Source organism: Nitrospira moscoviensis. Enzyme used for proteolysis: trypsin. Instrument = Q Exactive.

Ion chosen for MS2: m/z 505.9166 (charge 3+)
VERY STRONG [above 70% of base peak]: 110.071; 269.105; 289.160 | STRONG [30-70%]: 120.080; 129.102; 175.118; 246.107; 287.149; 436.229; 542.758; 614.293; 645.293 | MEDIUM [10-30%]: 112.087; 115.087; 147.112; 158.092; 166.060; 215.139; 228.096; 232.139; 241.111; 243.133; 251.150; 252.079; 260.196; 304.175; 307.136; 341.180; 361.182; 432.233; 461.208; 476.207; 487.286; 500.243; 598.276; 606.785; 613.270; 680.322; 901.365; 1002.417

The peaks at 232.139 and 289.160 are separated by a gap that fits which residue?
The match is glycine (G): gap 57.021, residue mass 57.021.

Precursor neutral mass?
By the relation M = (m/z − 1.00728) × 3, M is 1514.728 Da.

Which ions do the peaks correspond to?
y1 = 175.12, y2 = 232.14, y3 = 289.16, y5 = 461.21, y7 = 645.29, y11^2 = 542.76, y12^2 = 606.79, b2 = 304.18, b3 = 432.23, b7^2 = 436.23, b11^2 = 614.29, y1-NH3 = 158.09, y12-NH3^2 = 598.28, b2-NH3 = 287.15, precursor-NH3^3 = 500.24, imm R-NH3 = 112.09, imm F = 120.08

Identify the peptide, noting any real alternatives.
FRQPGERPSGDGGR [99%]
Looks chimeric with: MHLETGGSSHDEGR (3+, m/z 504.89): b2 = 269.11, y3 = 361.18, y4 = 476.21, y5 = 613.27, y10 = 1002.42